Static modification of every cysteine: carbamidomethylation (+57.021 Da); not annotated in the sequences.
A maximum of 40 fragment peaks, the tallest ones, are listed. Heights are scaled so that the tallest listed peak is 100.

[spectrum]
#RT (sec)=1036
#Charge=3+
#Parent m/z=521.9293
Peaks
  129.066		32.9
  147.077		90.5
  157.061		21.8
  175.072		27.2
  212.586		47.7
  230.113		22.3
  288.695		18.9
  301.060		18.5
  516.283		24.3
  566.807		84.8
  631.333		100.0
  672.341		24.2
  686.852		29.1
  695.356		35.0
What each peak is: 516.283 (y9++), 566.807 (y10++), 631.333 (y11++), 695.356 (y12++), 175.072 (b2), 672.341 (y6-NH3), 686.852 (y12-NH3++), 157.061 (b2-H2O), 147.077 (a2), 230.113 (int. TQ)
Peptide candidates: {"SSQETTQIAETGRR": 0.90}
Mods: none | Molecular formula: C61H106N22O26 | Monoisotopic mass: 1562.7649 Da | Error: +0.8 ppm | Explained intensity: 80% | Residues the ladder does not order: T6-R14

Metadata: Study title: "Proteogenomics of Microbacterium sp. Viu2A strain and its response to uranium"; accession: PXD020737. Organism(s): Microbacterium sp. The sample: strain: Viu2A. For digestion, trypsin was used. Acquisition was done on Q Exactive HF.